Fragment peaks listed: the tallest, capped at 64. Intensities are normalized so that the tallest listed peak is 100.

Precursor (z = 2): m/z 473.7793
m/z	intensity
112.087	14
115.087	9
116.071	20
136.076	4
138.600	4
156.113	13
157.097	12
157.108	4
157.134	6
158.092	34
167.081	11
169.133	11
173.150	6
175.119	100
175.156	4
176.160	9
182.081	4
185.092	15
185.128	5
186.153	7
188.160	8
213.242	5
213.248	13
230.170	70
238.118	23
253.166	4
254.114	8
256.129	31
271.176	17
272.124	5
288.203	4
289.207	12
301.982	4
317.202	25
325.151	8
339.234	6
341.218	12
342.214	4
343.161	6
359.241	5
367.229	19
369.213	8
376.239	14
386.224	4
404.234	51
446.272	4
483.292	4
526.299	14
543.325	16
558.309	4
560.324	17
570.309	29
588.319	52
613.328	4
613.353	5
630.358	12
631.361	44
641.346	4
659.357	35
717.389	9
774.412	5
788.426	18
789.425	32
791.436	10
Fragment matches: 112.087 R-NH3 immonium, 157.097 int SP-CO, 157.108 y(1)-H2O, 157.134 int AL-CO, 158.092 y(1)-NH3, 167.081 int SP-H2O, 175.119 y(1), 185.092 int SP, 185.128 int AL, 230.170 intact tag, 238.118 int PSA-H2O, 254.114 int SPS-H2O, 256.129 int PSA, 271.176 y(2)-NH3, 272.124 int SPS, 288.203 y(2), 289.207 a(1), 317.202 b(1), 342.214 y(3)-NH3, 343.161 int SPSA, 359.241 y(3), 369.213 int PSAL, 376.239 a(2), 386.224 b(2)-H2O, 404.234 b(2), 446.272 y(4), 526.299 y(5)-NH3, 543.325 y(5), 560.324 a(4), 570.309 b(4)-H2O, 588.319 b(4), 613.328 y(6)-NH3, 630.358 y(6), 631.361 a(5), 641.346 b(5)-H2O, 659.357 b(5)
Proposed peptide: [+229.1629]-SSPSALR, probability 99%
Calculated monoisotopic mass: 945.5446 Da; Error: -0.6 ppm; Matched intensity: 74%; Cleavages seen: 6 of 6; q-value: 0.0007; Order not fixed by the main ion series: none

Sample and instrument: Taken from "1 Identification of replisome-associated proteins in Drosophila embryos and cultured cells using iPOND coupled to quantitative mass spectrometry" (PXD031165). The specimen is from Drosophila melanogaster. iPOND (isolation of proteins on nascent DNA) coupled to TMT quantitative proteomics was used to identify replication fork-associated proteins in post-MZT Drosophila embryos and cultured S2 cells. EdU pulse-labelled samples were compared with thymidine chase controls across biological replicates multiplexed in one TMT experiment per system. Protease: trypsin. Acquired with HCD fragmentation.